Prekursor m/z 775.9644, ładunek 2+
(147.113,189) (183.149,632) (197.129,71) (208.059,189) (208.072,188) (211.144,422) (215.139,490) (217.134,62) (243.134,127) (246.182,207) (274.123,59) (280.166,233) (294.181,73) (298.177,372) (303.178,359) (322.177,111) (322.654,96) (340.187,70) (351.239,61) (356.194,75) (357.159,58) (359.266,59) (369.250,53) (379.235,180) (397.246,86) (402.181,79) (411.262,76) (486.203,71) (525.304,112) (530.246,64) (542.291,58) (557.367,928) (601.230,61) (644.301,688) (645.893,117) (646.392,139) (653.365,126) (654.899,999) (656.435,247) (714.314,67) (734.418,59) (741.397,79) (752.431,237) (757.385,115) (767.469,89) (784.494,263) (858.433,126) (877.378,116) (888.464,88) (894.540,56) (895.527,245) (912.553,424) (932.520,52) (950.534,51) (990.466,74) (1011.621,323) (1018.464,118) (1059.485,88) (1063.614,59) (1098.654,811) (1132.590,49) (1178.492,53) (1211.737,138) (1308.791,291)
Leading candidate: EIPLSVQQVPTIVK 99%
Modifications: none | Elemental formula: C71H123N17O21 | Error: +4.1 ppm | Intensity explained: 69% | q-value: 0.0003 | Taxon: Mus musculus | Neutral mass: 1549.914 Da
Fragment ions: 147.113 y1, 246.182 y2, 359.266 y3, 557.367 y5, 656.435 y6, 784.494 y7, 912.553 y8, 1011.621 y9, 1098.654 y10, 1211.737 y11, 1308.791 y12, 654.899 y12++, 243.134 b2, 340.187 b3, 767.469 y7-NH3, 894.540 y8-H2O, 895.527 y8-NH3, 645.893 y12-H2O++, 646.392 y12-NH3++, 322.177 b3-H2O, 215.139 a2, 183.149 internal-IP-CO, 197.129 internal-VP, 211.144 internal-IP, 280.166 internal-PLS-H2O, 298.177 internal-PLS, 356.194 internal-VQQ, 397.246 internal-PLSV, 411.262 internal-IPLS, 525.304 internal-PLSVQ, 653.365 internal-PLSVQQ

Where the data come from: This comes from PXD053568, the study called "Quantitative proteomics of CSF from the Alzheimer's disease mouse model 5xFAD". Sample species: Mus musculus. Sample details: material: cerebrospinal fluid. Enzyme: trypsin. The instrument in this experiment was Q Exactive HF; ions were fragmented by HCD.